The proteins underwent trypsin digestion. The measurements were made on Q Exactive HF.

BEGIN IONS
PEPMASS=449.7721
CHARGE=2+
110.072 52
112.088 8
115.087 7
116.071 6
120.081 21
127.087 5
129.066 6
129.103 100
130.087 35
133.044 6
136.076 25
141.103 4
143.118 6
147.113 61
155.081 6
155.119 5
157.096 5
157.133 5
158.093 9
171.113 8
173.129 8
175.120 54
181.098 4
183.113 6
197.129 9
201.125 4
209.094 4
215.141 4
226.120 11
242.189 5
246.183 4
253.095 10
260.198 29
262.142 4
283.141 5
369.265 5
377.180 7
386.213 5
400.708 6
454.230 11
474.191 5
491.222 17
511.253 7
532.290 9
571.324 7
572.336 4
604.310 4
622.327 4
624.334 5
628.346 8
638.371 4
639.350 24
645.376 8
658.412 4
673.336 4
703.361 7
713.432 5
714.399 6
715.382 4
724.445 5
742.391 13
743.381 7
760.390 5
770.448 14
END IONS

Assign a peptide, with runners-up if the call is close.
#1 KGPQIDIK (98%)

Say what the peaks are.
y1 147.113
y2 260.198
y6 713.432
y7 770.448
b6 639.350
y1-H2O 129.103
y1-NH3 130.087
y2-H2O 242.189
b6-NH3 622.327
internal-GPQ 283.141
internal-PQID 454.230

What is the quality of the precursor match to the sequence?
The calculated m/z comes out at 449.7715, for an error of +1.4 ppm.

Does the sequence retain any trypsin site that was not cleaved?
1 found, after K1.

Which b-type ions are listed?
b6.